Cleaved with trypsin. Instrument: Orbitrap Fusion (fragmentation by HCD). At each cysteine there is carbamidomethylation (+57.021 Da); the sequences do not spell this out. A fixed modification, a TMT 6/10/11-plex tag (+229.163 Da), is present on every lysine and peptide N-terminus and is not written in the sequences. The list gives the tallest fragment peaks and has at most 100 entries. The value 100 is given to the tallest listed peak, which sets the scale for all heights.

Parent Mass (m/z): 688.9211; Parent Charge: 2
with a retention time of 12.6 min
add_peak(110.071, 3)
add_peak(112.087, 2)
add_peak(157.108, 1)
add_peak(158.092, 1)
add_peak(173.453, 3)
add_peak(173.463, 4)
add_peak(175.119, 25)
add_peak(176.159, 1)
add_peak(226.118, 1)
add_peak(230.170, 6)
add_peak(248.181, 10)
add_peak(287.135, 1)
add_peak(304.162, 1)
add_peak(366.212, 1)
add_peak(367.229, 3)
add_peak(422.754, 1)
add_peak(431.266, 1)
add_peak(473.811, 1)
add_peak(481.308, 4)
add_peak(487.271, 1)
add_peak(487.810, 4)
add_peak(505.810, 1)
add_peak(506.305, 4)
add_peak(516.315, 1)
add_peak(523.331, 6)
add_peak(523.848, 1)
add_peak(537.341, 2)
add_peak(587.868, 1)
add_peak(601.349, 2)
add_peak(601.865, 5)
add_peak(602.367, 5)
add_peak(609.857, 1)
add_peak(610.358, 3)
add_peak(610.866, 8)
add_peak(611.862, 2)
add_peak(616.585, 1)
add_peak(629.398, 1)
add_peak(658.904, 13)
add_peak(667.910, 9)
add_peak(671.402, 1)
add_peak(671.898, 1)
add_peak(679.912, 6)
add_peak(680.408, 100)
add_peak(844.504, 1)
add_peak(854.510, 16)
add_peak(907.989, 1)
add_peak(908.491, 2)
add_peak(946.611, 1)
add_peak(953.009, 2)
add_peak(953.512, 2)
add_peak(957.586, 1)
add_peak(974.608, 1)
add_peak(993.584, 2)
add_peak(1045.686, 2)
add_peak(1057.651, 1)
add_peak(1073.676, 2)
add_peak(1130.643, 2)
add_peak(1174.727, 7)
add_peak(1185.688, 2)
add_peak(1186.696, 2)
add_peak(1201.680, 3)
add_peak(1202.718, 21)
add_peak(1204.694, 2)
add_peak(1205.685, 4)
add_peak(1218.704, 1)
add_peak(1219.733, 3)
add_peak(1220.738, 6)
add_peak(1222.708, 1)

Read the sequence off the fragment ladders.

Since the precursor at m/z 688.9211 has charge 2+, its neutral mass is 1375.828 Da.

The y series goes from the C-terminus, and its starting value is water plus a proton (19.018):
y1 175.119: +156.101 = R
y2 304.162: +129.043 = E
y4 516.315: +212.153 = a gap (could be L/I + V, in either order)
y5 629.398: +113.083 = L/I
y7 854.510: +225.112 = a gap (could be P + Q, in either order)
Taking the last y ion from MH+ leaves 522.32 = a gap (could be H + R, after taking off the terminal +229.16, in either order)

Start at 1.007 (a proton) and follow the b series from the N-terminus:
b1 367.229: +366.222 = H with the terminal +229.16
b2 523.331: +156.102 = R
b 974.608: +451.277 = an open gap
b 1073.676: +99.068 = V
b 1202.718: +129.042 = E
Whole peptide (MH+, less water) minus the last b ion: 156.11 = R

The complement of y 516.315 lies 113.08 from b 974.608: L/I

Reading, N- to C-terminus: HR<225.112>LLVER (unresolved stretches are given as masses). L = Leu or Ile.

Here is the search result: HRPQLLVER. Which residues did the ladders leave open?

225.112 = PQ (calculated 225.111)
Whole peptide: calculated 1375.825 Da, measured 1375.828.

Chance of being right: 99%
Interpreted peaks: {"110.071": "imm(H)", "112.087": "imm(R-NH3)", "157.108": "y1-H2O", "158.092": "y1-NH3", "175.119": "y1", "226.118": "int PQ", "230.170": "intact tag", "287.135": "y2-NH3", "304.162": "y2", "366.212": "b4-NH3²⁺", "367.229": "b1", "422.754": "b5-NH3²⁺", "431.266": "b5²⁺", "487.810": "b6²⁺", "505.810": "y8²⁺", "506.305": "b2-NH3", "516.315": "y4", "523.331": "b2", "537.341": "b7²⁺", "601.865": "b8²⁺", "602.367": "b3-H2O", "629.398": "y5", "679.912": "prec-H2O²⁺", "680.408": "prec-NH3²⁺", "844.504": "b5-NH3", "854.510": "y7", "946.611": "a6", "957.586": "b6-NH3", "974.608": "b6", "993.584": "y8-NH3", "1045.686": "a7", "1073.676": "b7", "1174.727": "a8", "1185.688": "b8-NH3", "1186.696": "b8-NH3 M+1", "1202.718": "b8"}